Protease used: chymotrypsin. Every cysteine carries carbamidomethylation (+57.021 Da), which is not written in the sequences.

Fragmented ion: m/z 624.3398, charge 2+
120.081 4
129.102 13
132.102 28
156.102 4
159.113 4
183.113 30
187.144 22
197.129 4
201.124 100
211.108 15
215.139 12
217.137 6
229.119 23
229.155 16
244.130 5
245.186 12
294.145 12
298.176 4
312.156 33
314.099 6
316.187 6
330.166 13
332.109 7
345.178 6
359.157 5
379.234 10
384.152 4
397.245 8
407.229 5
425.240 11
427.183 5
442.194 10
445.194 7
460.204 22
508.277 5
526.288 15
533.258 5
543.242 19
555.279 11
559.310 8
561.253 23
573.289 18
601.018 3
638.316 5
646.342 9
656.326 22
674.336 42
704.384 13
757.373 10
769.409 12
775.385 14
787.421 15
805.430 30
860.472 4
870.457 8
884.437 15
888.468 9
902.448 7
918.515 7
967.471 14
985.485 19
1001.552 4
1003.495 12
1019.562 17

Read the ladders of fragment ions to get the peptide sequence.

The precursor, m/z 624.3398 with charge state 2+, has neutral mass 1246.665 Da.

y series, read from the C-terminus, starting from water plus a proton (19.018):
y1 132.102: +113.084 = L/I
y2 245.186: +113.084 = L/I
y? 704.384: +459.198 = a gap, left open
y? 805.430: +101.046 = T
y? 918.515: +113.085 = L/I
y? 1019.562: +101.047 = T
Beyond the last y ion, up to the whole peptide (MH+): 228.11 = a gap that could be D + L/I, or E + V, or M + P

Starting from a proton (1.007), the b series reads from the N-terminus:
b2 229.119: +228.112 = a gap that could be D + L/I, or E + V, or M + P
b3 330.166: +101.047 = T
b? 787.421: +457.255 = a gap, left open
b? 902.448: +115.027 = D
b? 1003.495: +101.047 = T
Gap between the last b ion and the whole peptide (MH+, less water): 226.17 = tentatively L/I + L/I

b 787.421 plus y 704.384 differs from the neutral mass plus two protons by 243.13 = a gap that could be D + K, or R + S

Partial sequence: (228.112 Da)TLT(243.13 Da)DTLL. L is written for L/I.

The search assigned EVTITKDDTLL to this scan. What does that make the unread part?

228.112 Da is EV, whose residues add up to 228.111.
243.13 Da is KD, whose residues add up to 243.122.
Calculated mass 1246.666 Da; observed 1246.665 Da.

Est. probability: 0.99
Identified fragments: 132.102 is y1, 187.144 is int. TI-28, 197.129 is int. TI-18, 201.124 is a2, 211.108 is b2-18, 215.139 is int. TI, 229.119 is b2, 244.130 is int. KD, 245.186 is y2, 298.176 is int. TIT-18, 312.156 is b3-18, 314.099 is int. DDT-18, 316.187 is int. TIT, 330.166 is b3, 332.109 is int. DDT, 345.178 is int. TKD, 359.157 is int. KDD, 425.240 is b4-18, 445.194 is int. DDTL, 460.204 is int. TKDD, 526.288 is b5-18, 704.384 is y6, 769.409 is b7-18, 787.421 is b7, 805.430 is y7, 884.437 is b8-18, 902.448 is b8, 918.515 is y8, 985.485 is b9-18, 1001.552 is y9-18, 1003.495 is b9, 1019.562 is y9